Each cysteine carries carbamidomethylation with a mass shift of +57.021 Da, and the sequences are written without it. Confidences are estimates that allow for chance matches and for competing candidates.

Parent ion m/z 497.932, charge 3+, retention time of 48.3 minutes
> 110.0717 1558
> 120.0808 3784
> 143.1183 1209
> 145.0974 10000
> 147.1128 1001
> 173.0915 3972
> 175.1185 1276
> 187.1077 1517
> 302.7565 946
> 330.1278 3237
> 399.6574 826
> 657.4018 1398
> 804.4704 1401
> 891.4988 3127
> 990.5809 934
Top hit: TAVDDVSFTVRPGK 0.90
Bond coverage: 6 of 13
Annotation: 147.1128 y(1), 657.4018 y(6), 804.4704 y(7), 891.4988 y(8), 990.5809 y(9), 173.0915 b(2), 187.1077 y(2)-17, 145.0974 a(2), 330.1278 internal-VDD, 120.0808 Imm-F

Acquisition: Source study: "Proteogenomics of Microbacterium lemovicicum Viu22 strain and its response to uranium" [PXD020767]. The specimen is from Microbacterium sp. LEw-1055. Recorded for this sample: strain: Viu22. Proteolysis: trypsin. Spectrometer: Q Exactive HF.